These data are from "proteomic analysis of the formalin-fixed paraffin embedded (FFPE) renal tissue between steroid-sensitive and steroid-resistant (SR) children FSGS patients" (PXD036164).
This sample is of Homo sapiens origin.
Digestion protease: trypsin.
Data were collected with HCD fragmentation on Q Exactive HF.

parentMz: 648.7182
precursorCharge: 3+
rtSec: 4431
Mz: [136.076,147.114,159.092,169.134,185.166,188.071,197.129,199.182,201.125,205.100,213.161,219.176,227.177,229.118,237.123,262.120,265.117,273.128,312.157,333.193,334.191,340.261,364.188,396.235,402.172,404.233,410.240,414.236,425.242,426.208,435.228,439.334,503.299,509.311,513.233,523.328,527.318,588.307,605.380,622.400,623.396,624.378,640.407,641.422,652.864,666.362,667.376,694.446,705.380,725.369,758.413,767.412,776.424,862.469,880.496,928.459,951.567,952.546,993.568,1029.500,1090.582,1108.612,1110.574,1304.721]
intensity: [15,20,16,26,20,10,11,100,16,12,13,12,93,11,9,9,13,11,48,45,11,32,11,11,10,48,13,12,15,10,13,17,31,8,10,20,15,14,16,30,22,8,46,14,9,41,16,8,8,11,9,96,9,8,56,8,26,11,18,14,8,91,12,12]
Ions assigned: 136.076 = imm(Y), 147.114 = y1+, 159.092 = imm(W), 169.134 = int(PV-CO), 185.166 = int(IV-CO), 197.129 = int(PV), 199.182 = a2+, 201.125 = int(DI-CO), 213.161 = int(IV), 227.177 = b2+, 229.118 = int(DI), 312.157 = int(PVD), 333.193 = y2+, 340.261 = b3+, 364.188 = int(TYV), 404.233 = y3+, 414.236 = int(IVSN), 425.242 = int(PVDI), 435.228 = int(TYVA), 439.334 = b4+, 503.299 = y4+, 622.400 = b6-H2O+, 640.407 = b6+, 652.864 = y11++, 666.362 = y5+, 767.412 = y6+, 880.496 = y7+, 951.567 = b9+, 993.568 = y8+, 1090.582 = y9-H2O+, 1108.612 = y9+, 1304.721 = y11+
Top hit: LLIVSNPVDILTYVAWK
Posterior probability: 90%
Lower-ranked matches: LIIVSNPVDILTYVAWK, probability 10%
Mass alone cannot separate the I and L versions.
Modifications: none | Calculated monoisotopic mass: 1943.1132 Da | Measured neutral mass: 1943.133 Da | Residues the ladder does not order: S5-N6, P7-V8